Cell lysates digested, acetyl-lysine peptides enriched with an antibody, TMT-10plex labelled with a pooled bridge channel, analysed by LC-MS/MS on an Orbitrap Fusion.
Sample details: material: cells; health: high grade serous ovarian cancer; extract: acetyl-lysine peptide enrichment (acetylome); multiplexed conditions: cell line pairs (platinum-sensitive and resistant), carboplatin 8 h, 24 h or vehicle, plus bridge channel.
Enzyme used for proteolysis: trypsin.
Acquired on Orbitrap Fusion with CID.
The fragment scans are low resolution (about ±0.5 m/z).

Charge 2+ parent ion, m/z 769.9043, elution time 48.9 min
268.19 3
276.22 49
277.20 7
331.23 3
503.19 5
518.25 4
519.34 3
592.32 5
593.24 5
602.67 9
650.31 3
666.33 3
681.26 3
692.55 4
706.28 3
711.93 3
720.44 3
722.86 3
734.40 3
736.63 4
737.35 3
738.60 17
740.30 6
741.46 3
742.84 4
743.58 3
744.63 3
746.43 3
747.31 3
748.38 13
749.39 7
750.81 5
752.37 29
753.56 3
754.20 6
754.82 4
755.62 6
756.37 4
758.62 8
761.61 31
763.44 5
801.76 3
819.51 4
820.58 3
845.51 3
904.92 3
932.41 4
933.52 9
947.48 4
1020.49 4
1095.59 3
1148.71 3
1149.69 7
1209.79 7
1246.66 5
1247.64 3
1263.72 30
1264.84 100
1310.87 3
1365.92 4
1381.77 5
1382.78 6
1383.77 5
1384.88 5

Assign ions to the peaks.
y2+ 276.22
y6+ 720.44
y8+ 947.48
b1+ 331.23
b3+ 592.32
b5+ 819.51
b6+ 932.41
b8+ 1148.71
b9+ 1263.72
y4-NH3+ 503.19
b9-NH3+ 1246.66
a4+ 734.40
b9-NH3+ M+1 1247.64

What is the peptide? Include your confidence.
(+229.16)-TNFK(+42.01)GLSEDTR
Estimated probability: 99%
Not ruled out: none in contention

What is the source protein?
PHD finger protein 6 (PHF6, Q8IWS0), residues 170 to 180.